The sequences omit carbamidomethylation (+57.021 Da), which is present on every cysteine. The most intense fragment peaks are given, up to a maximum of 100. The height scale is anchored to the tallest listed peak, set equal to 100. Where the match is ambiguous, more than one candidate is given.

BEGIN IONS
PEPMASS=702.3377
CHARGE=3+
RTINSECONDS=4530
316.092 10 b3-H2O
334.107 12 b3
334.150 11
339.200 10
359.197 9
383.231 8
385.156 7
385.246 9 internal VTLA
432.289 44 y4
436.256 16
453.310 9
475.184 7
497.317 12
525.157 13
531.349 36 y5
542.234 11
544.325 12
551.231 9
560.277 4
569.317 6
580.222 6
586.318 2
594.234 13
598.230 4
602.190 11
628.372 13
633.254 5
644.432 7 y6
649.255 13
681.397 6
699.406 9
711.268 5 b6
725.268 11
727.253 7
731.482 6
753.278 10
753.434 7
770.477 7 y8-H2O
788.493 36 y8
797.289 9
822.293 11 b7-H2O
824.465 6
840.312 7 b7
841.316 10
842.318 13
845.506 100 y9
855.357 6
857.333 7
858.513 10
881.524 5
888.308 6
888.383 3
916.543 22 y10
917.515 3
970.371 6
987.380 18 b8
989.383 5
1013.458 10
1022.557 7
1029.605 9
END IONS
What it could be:
1. MDSYVDEFMAAGGSLVTLAK, 0.99
Modifications: none | Elemental formula: C92H145N21O31S2 | Calculated mass: 2103.9857 Da | Mass error: +2.7 ppm | Bonds covered: 10 of 19 | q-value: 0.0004 | From protein: fumarate hydratase (CHLRE_06g254400v5, A8HYA9) | Location: 493-512 | Stretches of unproven order: M1-S3, Y4-D6, M9-A10, G13-S14, T17-K20

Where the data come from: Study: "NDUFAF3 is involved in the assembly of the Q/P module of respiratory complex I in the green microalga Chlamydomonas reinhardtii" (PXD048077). Sample source (organism): Chlamydomonas reinhardtii. Recorded for this sample: material: purified mitochondria; extract: immunoprecipitation eluate. Proteins were cut into peptides with trypsin. Data were collected on Q Exactive.